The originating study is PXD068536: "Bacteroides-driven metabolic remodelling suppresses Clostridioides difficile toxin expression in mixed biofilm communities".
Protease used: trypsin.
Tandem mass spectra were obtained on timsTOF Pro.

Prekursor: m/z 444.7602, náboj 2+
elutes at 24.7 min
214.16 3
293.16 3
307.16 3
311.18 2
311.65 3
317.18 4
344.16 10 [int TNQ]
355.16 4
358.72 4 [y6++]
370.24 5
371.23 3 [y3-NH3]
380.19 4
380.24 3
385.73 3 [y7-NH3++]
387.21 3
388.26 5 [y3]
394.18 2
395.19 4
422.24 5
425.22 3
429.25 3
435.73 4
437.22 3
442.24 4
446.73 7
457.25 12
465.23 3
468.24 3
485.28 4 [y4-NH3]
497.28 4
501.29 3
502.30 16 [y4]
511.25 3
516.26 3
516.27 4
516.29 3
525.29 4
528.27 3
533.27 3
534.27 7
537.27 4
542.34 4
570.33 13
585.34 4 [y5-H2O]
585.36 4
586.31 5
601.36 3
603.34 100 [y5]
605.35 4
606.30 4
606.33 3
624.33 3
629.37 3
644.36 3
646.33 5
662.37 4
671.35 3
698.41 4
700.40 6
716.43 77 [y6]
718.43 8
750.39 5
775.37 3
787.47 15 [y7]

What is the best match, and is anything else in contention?
TAITNQIK, confident, 99%

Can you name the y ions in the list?
y3, y4, y5, y6 and y7.

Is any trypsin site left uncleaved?
No missed sites.